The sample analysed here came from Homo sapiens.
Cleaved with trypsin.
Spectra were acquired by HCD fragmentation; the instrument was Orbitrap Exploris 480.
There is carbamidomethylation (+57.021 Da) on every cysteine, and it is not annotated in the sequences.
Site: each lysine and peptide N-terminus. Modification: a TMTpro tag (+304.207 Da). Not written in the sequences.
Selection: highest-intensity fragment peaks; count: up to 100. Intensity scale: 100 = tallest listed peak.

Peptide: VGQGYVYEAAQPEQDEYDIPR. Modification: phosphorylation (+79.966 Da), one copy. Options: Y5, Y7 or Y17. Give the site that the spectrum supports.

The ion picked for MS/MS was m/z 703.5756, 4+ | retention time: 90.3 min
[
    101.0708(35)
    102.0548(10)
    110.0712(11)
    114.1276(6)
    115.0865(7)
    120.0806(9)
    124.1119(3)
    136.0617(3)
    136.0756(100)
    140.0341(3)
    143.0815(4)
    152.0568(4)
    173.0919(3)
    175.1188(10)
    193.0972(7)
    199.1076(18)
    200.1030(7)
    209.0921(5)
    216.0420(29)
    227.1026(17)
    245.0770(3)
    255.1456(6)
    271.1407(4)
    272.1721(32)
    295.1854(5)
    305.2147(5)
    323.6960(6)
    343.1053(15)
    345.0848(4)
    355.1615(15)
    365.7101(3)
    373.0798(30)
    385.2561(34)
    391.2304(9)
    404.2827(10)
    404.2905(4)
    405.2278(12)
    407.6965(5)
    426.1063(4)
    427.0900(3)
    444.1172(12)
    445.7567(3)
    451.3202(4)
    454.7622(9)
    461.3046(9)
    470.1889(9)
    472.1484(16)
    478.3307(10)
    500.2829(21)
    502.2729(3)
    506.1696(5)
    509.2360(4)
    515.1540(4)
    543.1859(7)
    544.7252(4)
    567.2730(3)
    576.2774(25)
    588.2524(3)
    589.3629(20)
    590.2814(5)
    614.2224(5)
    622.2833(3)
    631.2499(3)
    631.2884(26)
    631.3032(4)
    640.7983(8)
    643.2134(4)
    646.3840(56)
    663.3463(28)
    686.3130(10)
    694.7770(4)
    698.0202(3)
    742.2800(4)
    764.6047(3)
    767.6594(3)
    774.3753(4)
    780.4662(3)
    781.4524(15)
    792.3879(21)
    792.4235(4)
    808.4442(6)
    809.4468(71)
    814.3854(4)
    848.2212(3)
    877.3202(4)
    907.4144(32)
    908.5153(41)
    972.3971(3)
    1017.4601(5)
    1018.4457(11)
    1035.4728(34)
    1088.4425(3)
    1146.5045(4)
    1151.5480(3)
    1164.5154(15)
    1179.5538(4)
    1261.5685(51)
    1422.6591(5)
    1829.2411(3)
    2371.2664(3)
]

Evidence: b5+ at 809.4468 and b6+ at 908.5153. Fits Y7. Does not fit Y5. y7+ at 907.4144, y8+ at 1035.4728 and y10+ at 1261.5685: consistent with Y7, not with Y17. The site of modification is Y7; the peptide is VGQGYVY[Phospho]EAAQPEQDEYDIPR.

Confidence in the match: confident, 99%
Fragment annotation:
175.1188 y1+
272.1721 y2+
385.2561 y3+
500.2829 y4+
663.3463 y5+
792.3879 y6+
907.4144 y7+
1035.4728 y8+
1164.5154 y9+
1261.5685 y10+
631.2884 y10++
404.2827 b1+
461.3046 b2+
589.3629 b3+
646.3840 b4+
809.4468 b5+
908.5153 b6+
1151.5480 b7+
1422.6591 b10+
255.1456 y2-NH3+
774.3753 y6-H2O+
1017.4601 y8-H2O+
1018.4457 y8-NH3+
509.2360 y8-H2O++
1146.5045 y9-H2O+
622.2833 y10-H2O++
686.3130 y11-H2O++
792.4235 b5-NH3+
781.4524 a5+
115.0865 AA-CO internal
143.0815 AA internal
199.1076 PE-CO internal
200.1030 AQ internal
209.0921 PE-H2O internal
227.1026 PE internal
245.0770 DE internal
271.1407 AAQ internal
343.1053 VY[Phospho] internal
345.0848 Y[Phospho]E-CO internal
355.1615 QPE internal
373.0798 Y[Phospho]E internal
426.1063 Y[Phospho]EA-H2O internal
444.1172 Y[Phospho]EA internal
470.1889 PEQD internal
472.1484 VY[Phospho]E internal
506.1696 YVY[Phospho] internal
515.1540 Y[Phospho]EAA internal
543.1859 VY[Phospho]EA internal
101.0708 Imm-Q
102.0548 Imm-E
136.0756 Imm-Y
216.0420 Imm-Y(ph)
305.2147 intact tag